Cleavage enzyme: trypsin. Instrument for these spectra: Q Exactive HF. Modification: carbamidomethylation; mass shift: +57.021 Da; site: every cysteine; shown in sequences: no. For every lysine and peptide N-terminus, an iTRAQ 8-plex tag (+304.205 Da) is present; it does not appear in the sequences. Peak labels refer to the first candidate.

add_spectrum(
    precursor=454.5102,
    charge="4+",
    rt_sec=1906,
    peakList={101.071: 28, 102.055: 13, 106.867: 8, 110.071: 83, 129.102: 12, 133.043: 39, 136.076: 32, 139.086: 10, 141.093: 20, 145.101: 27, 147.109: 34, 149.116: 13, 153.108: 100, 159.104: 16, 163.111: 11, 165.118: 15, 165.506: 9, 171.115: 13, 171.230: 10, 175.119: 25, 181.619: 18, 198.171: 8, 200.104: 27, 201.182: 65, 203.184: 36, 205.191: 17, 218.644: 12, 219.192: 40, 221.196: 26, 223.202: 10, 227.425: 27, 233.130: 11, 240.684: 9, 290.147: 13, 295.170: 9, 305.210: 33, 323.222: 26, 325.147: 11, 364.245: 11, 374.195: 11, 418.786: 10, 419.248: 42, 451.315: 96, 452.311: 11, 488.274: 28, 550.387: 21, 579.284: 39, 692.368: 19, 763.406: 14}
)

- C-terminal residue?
  Lysine (K).

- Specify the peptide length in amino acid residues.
  11 residues long.

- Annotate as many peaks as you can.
  101.07 immonium Q
133.04 immonium C(cam)
305.21 whole tag
419.25 b1
451.32 y1
550.39 y2
579.28 b2
692.37 b3
763.41 b4

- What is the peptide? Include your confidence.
  NCIAQTSSVVK
Match confidence: confident, 99%
Competing matches: nothing close

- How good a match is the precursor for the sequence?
  Compared with the calculated m/z (454.5118), the error amounts to -3.5 ppm.